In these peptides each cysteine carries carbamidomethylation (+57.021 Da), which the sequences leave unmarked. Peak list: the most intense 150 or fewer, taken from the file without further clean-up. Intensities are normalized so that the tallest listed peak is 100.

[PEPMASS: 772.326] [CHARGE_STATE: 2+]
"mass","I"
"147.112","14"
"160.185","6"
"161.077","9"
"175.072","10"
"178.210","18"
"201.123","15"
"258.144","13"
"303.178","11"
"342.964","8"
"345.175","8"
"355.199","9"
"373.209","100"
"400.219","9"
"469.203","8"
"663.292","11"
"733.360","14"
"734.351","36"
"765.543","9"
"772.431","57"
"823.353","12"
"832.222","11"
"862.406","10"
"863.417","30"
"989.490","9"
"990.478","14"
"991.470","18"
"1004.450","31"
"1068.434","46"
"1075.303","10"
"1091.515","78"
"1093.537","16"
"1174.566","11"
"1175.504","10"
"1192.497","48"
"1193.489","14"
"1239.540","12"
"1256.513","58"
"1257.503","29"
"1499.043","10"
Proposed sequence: SSIGMMNDM[Oxidation]STPEK (prob. 0.95)
Calculated monoisotopic mass: 1542.6364 Da; Intensity explained: 39%; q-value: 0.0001; Measured neutral mass: 1542.637 Da; Residues the ladder does not order: D8-T11, P12-E13
Fragment annotation: {"147.112": "y1", "373.209": "y3", "823.353": "y7", "469.203": "y8^2", "1068.434": "y9", "1256.513": "y11", "175.072": "b2", "345.175": "b4", "258.144": "y2-H2O", "355.199": "y3-H2O", "1192.497": "y11-CH4SO"}

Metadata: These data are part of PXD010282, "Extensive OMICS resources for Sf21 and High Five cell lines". The study's record names Spodoptera frugiperda and Trichoplusia ni. Sample details: strain: High Five; material: cells; extract: tryptic peptides, high pH reversed-phase prefractionated; method: MaxQuant Andromeda peak list, HCD FTMS. Cleavage enzyme: trypsin. The software merged each recognised isotope cluster into one peak at charge 1.